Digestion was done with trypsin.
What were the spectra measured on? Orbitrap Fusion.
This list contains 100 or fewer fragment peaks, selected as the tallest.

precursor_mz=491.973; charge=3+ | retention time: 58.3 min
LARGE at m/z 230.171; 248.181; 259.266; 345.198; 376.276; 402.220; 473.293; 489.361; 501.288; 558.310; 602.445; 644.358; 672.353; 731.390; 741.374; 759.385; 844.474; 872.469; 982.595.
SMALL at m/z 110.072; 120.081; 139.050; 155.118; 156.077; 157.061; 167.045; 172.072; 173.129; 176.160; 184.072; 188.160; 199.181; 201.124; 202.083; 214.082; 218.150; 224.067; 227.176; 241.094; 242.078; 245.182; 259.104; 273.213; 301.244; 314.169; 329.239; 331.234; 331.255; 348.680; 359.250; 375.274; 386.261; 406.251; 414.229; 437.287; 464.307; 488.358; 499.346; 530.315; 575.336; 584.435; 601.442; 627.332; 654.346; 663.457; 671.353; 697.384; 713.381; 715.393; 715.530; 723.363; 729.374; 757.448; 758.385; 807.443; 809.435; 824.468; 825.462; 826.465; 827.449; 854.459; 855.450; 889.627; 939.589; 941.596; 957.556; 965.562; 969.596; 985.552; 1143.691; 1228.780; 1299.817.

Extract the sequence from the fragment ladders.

The neutral mass calculated from the precursor m/z 491.973 and charge 3+ is 1472.897 Da.

y series (read from the C-terminus; start 19.018, water plus a proton):
y1 376.276: +357.258 = K(+229.16)
y2 489.361: +113.085 = L/I
y3 602.445: +113.084 = L/I
y4 715.530: +113.085 = L/I
The last y ion falls 758.37 short of MH+, which corresponds to unidentified residues

The b series goes from the N-terminus, and its starting value is a proton (1.007):
b1 345.198: +344.191 = tentatively D, after taking off the terminal +229.16
b2 402.220: +57.022 = G
b3 501.288: +99.068 = V
b4 558.310: +57.022 = G
b5 672.353: +114.043 = N
b6 759.385: +87.032 = S
b7 872.469: +113.084 = L/I
b8 985.552: +113.083 = L/I
Step from the last b ion to MH+ less water: 470.34 = tentatively K(+229.16) + L/I, order unknown

Reading, N- to C-terminus: <344.191>GVGNSLLLK[TMT6plex] (unresolved stretches are given as masses). Any L could be I.

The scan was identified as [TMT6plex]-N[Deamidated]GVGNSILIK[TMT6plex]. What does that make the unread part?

344.191: [TMT6plex]-N[Deamidated], 344.190 by calculation
Peptide mass: 1472.897 Da (calculated).

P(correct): 99%
Explained peaks:
| m/z | ion |
|---|---|
| 172.072 | internal GN |
| 173.129 | internal SI-CO |
| 184.072 | internal NS-H2O |
| 199.181 | internal IL-CO |
| 201.124 | internal SI |
| 202.083 | internal NS |
| 227.176 | internal IL |
| 230.171 | tag ion |
| 241.094 | internal GNS-H2O |
| 245.182 | y2++ |
| 259.104 | internal GNS |
| 345.198 | b1+ |
| 359.250 | y1-NH3+ |
| 376.276 | y1+ |
| 402.220 | b2+ |
| 473.293 | a3+ |
| 489.361 | y2+ |
| 501.288 | b3+ |
| 530.315 | a4+ |
| 558.310 | b4+ |
| 584.435 | y3-H2O+ |
| 602.445 | y3+ |
| 644.358 | a5+ |
| 654.346 | b5-H2O+ |
| 672.353 | b5+ |
| 715.530 | y4+ |
| 731.390 | a6+ |
| 741.374 | b6-H2O+ |
| 759.385 | b6+ |
| 844.474 | a7+ |
| 854.459 | b7-H2O+ |
| 855.450 | b7-NH3+ |
| 872.469 | b7+ |
| 957.556 | a8+ |
| 985.552 | b8+ |